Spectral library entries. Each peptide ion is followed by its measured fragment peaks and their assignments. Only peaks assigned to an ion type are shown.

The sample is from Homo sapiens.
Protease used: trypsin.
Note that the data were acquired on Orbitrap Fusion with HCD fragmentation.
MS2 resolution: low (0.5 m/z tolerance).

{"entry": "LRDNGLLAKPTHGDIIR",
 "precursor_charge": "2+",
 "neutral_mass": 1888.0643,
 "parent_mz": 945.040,
 "msms": [[157.13,14,"y1-18"],[175.20,88,"y1"],[253.20,21,"b2-17"],[288.11,29,"y2"],[357.31,9,"a3"],[385.13,27,"b3"],[401.28,100,"y3"],[402.42,22,"y3 isotope"],[853.47,26,"b8"],[858.46,25,"b16^2"],[879.44,44,"y16-18^2"],[908.60,43,"y8"],[1036.68,14,"y9"],[1037.60,12,"y9 isotope"],[1107.61,10,"y10"],[1161.66,10,"b11-18"],[1390.81,10,"y13"],[1391.83,9,"y13 isotope"],[1471.82,7,"b14-17"],[1488.78,61,"b14"],[1489.74,20,"b14 isotope"],[1504.80,24,"y14"],[1505.82,6,"y14 isotope"],[1619.87,13,"y15"],[1621.02,7,"y15 isotope"],[1714.95,15,"b16"],[1715.92,8,"b16 isotope"]]}
Probability correct: 99%

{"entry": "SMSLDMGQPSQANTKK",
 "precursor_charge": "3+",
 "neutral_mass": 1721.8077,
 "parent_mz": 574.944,
 "msms": [[129.06,14,"y1-18"],[191.05,81,"a2"],[201.16,12,"b2-18 or b4-18^2"],[219.05,35,"b2"],[258.09,7,"y2-17"],[288.15,12,"b3-18"],[306.11,10,"b3"],[428.36,6,"y8-18^2"],[437.28,20,"y8^2"],[490.34,7,"y4"],[529.86,11,"y10^2"],[561.34,9,"y5"],[595.43,15,"y11^2"],[608.18,7,"b12-18^2"],[652.54,37,"y12^2"],[671.38,8,"y6-18"],[672.18,17,"y6-17"],[753.02,64,"y14^2"],[855.38,5,"y8-18"],[856.38,8,"y8-17"],[873.42,100,"y8"],[874.43,43,"y8 isotope"],[984.46,3,"y9-17"],[985.48,2,"y9-17 isotope"],[1001.58,3,"y9"],[1040.56,2,"y10-18"],[1041.50,3,"y10-17"],[1058.50,20,"y10"],[1059.49,7,"y10 isotope"],[1189.58,3,"y11"],[1190.68,1,"y11 isotope"],[1304.52,5,"y12"],[1305.58,3,"y12 isotope"]]}
Probability correct: 99%

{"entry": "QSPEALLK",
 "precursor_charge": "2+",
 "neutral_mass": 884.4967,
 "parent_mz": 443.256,
 "msms": [[129.28,26,"y1-18"],[147.24,47,"y1"],[198.24,28,"b2-18"],[216.21,13,"b2"],[260.24,29,"y2"],[326.97,10,"y6-18^2"],[335.94,100,"y6^2"],[373.32,12,"y3"],[425.32,15,"b4-17"],[434.50,56,"precursor-18^2"],[495.25,22,"b5-18"],[496.27,25,"b5-17"],[555.35,7,"y5-18"],[573.34,23,"y5"],[574.33,9,"y5 isotope"],[608.28,24,"b6-18"],[670.40,62,"y6"],[671.38,33,"y6 isotope"],[721.34,6,"b7-18"],[757.37,7,"y7"],[758.41,4,"y7 isotope"]]}
Probability correct: 99%

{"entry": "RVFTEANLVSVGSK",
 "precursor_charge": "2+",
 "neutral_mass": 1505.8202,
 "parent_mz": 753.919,
 "msms": [[129.07,42,"a1 or y1-18"],[147.06,38,"y1"],[234.17,31,"y2"],[291.18,65,"y3"],[390.28,32,"y4"],[409.85,12,"b7^2"],[466.38,15,"b8^2"],[477.35,56,"y5"],[478.36,15,"y5 isotope"],[576.43,43,"y6"],[577.32,15,"y6 isotope"],[687.27,14,"b6-17"],[745.16,100,"precursor-18^2"],[818.33,29,"b7"],[931.49,22,"b8"],[1030.46,53,"b9"],[1031.49,24,"b9 isotope"],[1099.47,11,"b10-18"],[1117.56,24,"b10"],[1118.57,16,"b10 isotope"],[1216.60,23,"b11"],[1217.60,21,"b11 isotope"],[1273.59,19,"b12"],[1274.64,18,"b12 isotope"],[1360.68,10,"b13"],[1361.61,10,"b13 isotope"]]}
Probability correct: 99%